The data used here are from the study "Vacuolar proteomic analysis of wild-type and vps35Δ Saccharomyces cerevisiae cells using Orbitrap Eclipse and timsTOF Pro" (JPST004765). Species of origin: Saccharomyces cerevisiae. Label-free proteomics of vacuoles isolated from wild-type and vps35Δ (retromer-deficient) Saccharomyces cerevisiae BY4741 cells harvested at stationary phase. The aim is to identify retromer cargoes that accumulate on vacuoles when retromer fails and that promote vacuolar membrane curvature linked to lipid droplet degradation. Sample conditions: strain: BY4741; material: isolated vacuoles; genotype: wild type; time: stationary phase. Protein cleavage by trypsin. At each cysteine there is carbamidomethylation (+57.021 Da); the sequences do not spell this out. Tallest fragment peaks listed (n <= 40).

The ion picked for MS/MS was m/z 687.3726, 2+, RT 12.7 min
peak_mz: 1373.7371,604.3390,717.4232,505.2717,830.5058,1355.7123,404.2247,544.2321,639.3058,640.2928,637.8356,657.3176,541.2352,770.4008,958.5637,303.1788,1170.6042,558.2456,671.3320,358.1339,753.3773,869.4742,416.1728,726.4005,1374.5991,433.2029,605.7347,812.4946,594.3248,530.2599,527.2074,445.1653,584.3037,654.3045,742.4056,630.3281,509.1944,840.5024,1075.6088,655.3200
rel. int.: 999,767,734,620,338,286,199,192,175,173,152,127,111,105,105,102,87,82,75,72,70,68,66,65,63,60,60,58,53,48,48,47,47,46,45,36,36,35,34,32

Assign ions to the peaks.
303.1788: y2 +QR | 404.2247: y3 +T | 505.2717: y4 +T | 604.3390: y5 +V | 717.4232: y6 +I | 830.5058: y7 +L | 958.5637: y8 +Q | 594.3248: y10++ +ND | 637.8356: y11++ +S | 416.1728: b4 | 544.2321: b5 +Q | 657.3176: b6 +L | 770.4008: b7 +I | 869.4742: b8 +V | 812.4946: y7-H2O | 1170.6042: y10-NH3 | 527.2074: b5-NH3 | 639.3058: b6-H2O | 640.2928: b6-NH3 | 753.3773: b7-NH3 | 742.4056: a7 | 1373.7371: precursor | 358.1339: internal-NDQ | 445.1653: internal-SNDQ

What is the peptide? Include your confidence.
* VSNDQLIVTTQR	99%

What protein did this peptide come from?
Vacuolar membrane protein PEP3 (PEP3, P27801), residues 25 to 36.

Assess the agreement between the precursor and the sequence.
The calculated m/z is 687.3728, so the error is -0.3 ppm.

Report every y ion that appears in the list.
y2, y3, y4, y5, y6, y7, y8, y10 and y11.